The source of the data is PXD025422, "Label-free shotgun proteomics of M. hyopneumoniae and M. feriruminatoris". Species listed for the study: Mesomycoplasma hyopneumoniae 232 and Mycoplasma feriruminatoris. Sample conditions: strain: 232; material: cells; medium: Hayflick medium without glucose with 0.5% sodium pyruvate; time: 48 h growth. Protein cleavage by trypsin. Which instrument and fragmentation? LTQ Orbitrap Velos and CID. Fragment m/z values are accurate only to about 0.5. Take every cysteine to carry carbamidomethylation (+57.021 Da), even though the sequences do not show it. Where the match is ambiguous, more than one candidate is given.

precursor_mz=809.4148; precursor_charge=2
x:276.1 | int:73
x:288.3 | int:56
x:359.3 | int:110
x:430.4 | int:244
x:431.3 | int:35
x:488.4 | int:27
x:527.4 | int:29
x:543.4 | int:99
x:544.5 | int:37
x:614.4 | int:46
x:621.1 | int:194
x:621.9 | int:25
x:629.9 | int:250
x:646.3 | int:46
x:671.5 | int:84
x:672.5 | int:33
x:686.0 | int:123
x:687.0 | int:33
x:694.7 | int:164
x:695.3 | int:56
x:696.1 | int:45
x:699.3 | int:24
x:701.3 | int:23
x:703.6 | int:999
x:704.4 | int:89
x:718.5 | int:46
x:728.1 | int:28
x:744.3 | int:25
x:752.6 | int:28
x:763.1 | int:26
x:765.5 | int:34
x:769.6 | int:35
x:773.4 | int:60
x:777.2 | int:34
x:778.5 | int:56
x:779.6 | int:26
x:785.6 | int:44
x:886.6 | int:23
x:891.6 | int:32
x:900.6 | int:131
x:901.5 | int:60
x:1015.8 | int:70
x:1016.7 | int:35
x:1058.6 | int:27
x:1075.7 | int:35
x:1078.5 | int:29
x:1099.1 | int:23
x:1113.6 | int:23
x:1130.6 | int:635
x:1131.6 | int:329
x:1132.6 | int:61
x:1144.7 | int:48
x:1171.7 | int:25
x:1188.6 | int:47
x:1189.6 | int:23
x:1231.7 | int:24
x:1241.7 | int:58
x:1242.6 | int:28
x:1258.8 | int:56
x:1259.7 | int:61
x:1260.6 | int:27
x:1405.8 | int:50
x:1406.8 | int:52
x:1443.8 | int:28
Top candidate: LVFQN(+0.98)DDNQIAALR
How sure: 0.95
Other possibilities: none found
PTMs: deamidation on N5 | Formula: C70H112N20O24 | Calculated monoisotopic mass: 1616.8158 Da | Bond coverage: 11 of 13
Matched peaks:
ion	m/z
y2	288.3
y3	359.3
y4	430.4
y5	543.4
y6	671.5
y7	785.6
y8	900.6
y10	1130.6
y11	1258.8
y11²⁺	629.9
y12	1405.8
y12²⁺	703.6
b4	488.4
b6	718.5
b10	1188.6
b11	1259.7
b13	1443.8
y10-NH3	1113.6
y11-H2O²⁺	621.1
y12-H2O²⁺	694.7
b6-NH3	701.3
b10-NH3	1171.7
a11	1231.7
y4 M+1	431.3
y5 M+1	544.5
y6 M+1	672.5
y8 M+1	901.5
y10 M+1	1131.6
b10 M+1	1189.6
b11 M+1	1260.6
y12 M+1	1406.8